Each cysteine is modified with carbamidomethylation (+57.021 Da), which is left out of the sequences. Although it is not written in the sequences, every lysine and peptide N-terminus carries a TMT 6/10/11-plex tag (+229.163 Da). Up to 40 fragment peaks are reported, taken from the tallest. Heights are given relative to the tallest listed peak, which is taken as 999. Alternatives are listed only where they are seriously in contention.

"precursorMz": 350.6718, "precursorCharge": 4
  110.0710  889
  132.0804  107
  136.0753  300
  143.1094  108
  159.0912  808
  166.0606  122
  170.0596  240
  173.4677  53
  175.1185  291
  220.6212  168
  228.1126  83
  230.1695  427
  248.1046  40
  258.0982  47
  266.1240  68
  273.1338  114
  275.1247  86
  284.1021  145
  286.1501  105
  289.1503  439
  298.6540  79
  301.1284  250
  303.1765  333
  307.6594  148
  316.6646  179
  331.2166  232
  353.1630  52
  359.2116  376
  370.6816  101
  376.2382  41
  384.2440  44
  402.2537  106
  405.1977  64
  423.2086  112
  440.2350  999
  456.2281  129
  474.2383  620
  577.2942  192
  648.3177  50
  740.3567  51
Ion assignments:
mz,ion
175.1185,y1
303.1765,y2
440.2350,y3
220.6212,y3++
577.2942,y4
289.1503,y4++
740.3567,y5
370.6816,y5++
359.2116,b1
474.2383,b2
286.1501,y2-NH3
423.2086,y3-NH3
456.2281,b2-H2O
331.2166,a1
266.1240,internal HQ
273.1338,internal YH-CO
275.1247,internal HH
301.1284,internal YH
110.0710,imm. H
136.0753,imm. Y
159.0912,imm. W
230.1695,cleaved tag
Possible sequences:
* EDWYHHQR | secure, 99%
Mods: only the fixed ones
Protein: UDP-galactopyranose mutase-like protein (CTHT_0002740, G0RZF1)
Protein's organism: Chaetomium thermophilum
Neutral mass: 1398.658 Da
Residues whose order the peaks leave open: none

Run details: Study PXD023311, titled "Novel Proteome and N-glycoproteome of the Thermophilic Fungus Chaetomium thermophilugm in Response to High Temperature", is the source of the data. The sample originates from Thermochaetoides thermophila. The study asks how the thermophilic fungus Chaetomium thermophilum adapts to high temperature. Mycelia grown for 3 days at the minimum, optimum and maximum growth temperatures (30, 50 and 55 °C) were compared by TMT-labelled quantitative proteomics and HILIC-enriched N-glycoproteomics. Recorded for this sample: strain: CGMCC 3.17990; material: mycelium; medium: CCM medium; time: 3 days growth; temperature: 30, 50 and 55 °C mixed in one TMT set; fraction: 9. Proteins were cut into peptides with trypsin. Acquisition: HCD on Q Exactive Plus.